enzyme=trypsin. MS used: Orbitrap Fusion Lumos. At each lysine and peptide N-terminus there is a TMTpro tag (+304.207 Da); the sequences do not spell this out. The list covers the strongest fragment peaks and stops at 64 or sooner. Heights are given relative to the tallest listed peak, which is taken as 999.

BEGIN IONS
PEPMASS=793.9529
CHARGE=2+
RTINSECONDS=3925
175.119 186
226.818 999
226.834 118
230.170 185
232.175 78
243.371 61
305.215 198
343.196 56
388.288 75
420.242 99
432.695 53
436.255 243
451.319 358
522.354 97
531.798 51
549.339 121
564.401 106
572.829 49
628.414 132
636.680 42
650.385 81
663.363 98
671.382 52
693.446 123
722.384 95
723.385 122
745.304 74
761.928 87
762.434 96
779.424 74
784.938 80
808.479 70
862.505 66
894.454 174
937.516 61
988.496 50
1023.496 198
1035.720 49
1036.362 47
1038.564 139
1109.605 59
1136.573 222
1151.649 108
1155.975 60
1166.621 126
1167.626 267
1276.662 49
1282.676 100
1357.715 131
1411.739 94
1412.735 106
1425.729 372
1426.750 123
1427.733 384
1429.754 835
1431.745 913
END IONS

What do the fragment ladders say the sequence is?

Since the precursor at m/z 793.9529 has charge 2+, its neutral mass is 1585.891 Da.

The y ions, taken from the C-terminus, build up from water plus a proton (19.018):
y1 451.319: +432.301 = K(+304.21)
y2 564.401: +113.082 = L/I
y3 693.446: +129.045 = tentatively E
y4 808.479: +115.033 = D
y5 937.516: +129.037 = E
y6 1038.564: +101.048 = T
y7 1151.649: +113.085 = L/I
MH+ exceeds the last y ion by 435.25, corresponding to M with the terminal +304.21

b ladder, starting at 1.007 for a proton, read from the N-terminus:
b1 436.255: +435.248 = M with the terminal +304.21
b2 549.339: +113.084 = L/I
b3 650.385: +101.046 = T
b4 779.424: +129.039 = E
b5 894.454: +115.030 = D
b6 1023.496: +129.042 = tentatively E
b7 1136.573: +113.077 = L/I
Going from the last b ion to the whole peptide (MH+ minus water): 432.31 = K(+304.21)

Result: MLTED<gap 129.042>LK, incomplete where a mass is shown. Read L as L or I.

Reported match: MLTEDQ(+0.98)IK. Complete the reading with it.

129.042: Q(+0.98), 129.043 by calculation
The peptide's calculated mass is 1585.888 Da.

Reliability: secure
Fragment annotation: 305.215 (tag ion), 436.255 (b1), 451.319 (y1), 549.339 (b2), 564.401 (y2), 650.385 (b3), 693.446 (y3), 779.424 (b4), 784.938 (precursor-18(2+)), 808.479 (y4), 894.454 (b5), 937.516 (y5), 1023.496 (b6), 1038.564 (y6), 1136.573 (b7), 1151.649 (y7)